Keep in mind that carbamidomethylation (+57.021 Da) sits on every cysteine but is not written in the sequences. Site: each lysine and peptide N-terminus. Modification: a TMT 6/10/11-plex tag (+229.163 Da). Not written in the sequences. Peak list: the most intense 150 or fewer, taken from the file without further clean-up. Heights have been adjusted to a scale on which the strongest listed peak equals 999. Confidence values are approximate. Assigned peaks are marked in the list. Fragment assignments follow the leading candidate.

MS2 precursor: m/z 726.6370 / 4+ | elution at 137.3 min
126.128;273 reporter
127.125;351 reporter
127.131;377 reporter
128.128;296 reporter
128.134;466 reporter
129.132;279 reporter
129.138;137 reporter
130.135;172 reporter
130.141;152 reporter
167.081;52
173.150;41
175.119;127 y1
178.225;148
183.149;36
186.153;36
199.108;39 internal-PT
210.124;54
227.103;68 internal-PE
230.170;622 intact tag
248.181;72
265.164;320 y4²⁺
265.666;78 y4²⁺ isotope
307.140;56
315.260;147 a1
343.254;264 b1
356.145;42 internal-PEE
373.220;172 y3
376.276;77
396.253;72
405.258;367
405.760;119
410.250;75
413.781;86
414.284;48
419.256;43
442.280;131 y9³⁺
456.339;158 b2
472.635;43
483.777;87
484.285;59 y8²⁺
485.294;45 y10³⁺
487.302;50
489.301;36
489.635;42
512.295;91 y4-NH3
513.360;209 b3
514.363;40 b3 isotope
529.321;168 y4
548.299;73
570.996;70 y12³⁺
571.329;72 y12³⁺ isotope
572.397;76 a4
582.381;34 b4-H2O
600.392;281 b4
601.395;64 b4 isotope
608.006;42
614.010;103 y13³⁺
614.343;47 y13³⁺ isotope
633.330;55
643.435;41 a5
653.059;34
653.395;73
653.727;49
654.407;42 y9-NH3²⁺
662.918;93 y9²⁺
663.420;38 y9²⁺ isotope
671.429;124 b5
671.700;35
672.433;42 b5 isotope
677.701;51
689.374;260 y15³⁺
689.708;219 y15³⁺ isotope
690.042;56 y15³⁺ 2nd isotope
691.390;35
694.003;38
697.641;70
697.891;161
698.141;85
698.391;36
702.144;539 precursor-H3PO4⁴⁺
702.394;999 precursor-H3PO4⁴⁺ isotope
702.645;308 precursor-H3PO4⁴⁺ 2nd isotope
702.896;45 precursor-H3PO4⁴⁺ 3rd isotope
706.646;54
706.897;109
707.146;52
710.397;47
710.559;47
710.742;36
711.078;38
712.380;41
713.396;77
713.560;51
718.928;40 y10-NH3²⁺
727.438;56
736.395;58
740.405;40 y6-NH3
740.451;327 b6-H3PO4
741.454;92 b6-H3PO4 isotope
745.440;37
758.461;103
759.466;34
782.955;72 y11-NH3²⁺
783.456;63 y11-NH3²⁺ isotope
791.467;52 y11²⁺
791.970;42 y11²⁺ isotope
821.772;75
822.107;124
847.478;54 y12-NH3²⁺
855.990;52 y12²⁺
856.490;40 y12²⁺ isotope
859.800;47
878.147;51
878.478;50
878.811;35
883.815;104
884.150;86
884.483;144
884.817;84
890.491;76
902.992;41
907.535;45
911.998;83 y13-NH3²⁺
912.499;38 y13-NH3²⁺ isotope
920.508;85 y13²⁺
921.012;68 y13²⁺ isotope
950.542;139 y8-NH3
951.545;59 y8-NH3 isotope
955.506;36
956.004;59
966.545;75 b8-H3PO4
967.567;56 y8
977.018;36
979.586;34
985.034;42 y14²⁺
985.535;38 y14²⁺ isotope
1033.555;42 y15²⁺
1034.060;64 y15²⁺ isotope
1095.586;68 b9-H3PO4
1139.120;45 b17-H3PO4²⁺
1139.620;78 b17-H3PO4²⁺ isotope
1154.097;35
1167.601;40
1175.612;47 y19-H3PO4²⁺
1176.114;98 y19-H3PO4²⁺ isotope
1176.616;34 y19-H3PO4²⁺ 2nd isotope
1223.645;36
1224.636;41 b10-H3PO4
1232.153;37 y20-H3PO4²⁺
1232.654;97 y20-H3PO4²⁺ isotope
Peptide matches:
- ILGSAS[Phospho]PEEEQEKPILDRPTR (very strong, 99%)
PTMs: phosphorylation on S6 | Formula: C117[13C]8H210N31[15N]2O43P | Monoisotopic mass: 2902.5207 Da | Error: -0.6 ppm | Share of listed intensity explained: 71% | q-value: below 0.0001 | From protein: SUZ RNA-binding domain-containing (Szrd1, Q6NXN1) | Position in protein: 102-122 | Order not fixed by the main ion series: P14-D17, P19-T20

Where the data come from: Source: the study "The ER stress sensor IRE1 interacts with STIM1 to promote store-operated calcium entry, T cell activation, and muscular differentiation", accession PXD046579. Sample: Mus musculus. Experimental condition: strain: mouse embryonic fibroblasts; material: cells; medium: 25 mM glucose medium; extract: Fe-NTA phosphopeptide enrichment; mixed genotypes: IRE1 knockout and IRE1 knockout with IRE1-HA re-expression. Protease for the digest: trypsin. Note that the data were acquired on Orbitrap Fusion Lumos with HCD fragmentation.